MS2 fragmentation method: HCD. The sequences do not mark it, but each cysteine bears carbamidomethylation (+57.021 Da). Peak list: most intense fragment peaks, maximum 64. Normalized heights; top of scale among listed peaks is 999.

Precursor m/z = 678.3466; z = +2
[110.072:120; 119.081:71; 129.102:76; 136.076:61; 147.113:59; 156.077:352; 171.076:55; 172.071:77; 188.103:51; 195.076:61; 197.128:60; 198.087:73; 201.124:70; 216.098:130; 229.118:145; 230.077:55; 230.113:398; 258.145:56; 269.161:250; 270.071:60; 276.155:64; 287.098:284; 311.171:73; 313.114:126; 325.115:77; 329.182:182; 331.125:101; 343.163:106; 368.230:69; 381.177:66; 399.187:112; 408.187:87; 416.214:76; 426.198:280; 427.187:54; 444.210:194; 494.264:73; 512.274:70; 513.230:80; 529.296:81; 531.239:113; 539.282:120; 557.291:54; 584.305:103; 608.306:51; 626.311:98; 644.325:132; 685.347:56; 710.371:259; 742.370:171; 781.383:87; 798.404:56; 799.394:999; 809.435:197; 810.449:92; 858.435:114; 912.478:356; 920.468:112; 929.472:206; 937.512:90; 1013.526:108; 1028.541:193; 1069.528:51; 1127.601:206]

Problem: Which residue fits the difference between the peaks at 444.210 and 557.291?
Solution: A residue mass of 113.084, that of leucine or isoleucine (L/I), matches the observed gap of 113.081.

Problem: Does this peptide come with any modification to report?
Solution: No, there is none to report.

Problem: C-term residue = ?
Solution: Histidine, H.

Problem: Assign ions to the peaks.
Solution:
110.072,imm(H)
156.077,y1
188.103,internal-NT-CO
198.087,internal-NT-H2O
201.124,a2
216.098,internal-NT
229.118,b2
230.077,internal-DN
269.161,y2
313.114,internal-DNT-H2O
331.125,internal-DNT
343.163,b3
368.230,y3
416.214,a4
426.198,b4-H2O
427.187,b4-NH3
444.210,b4
529.296,a5
539.282,b5-H2O
557.291,b5
584.305,y5
685.347,y6
742.370,y7
781.383,y8-H2O
799.394,y8
912.478,y9
1013.526,y10
1069.528,b11-H2O

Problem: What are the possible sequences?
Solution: LDNTLGGTSEVIH (confidence 0.99)
Probable co-eluting peptide: TQVVAGTNYYIK [z=2] - y1 147.113, b2 230.113, b3 329.182, y7 858.435, y8 929.472, y9 1028.541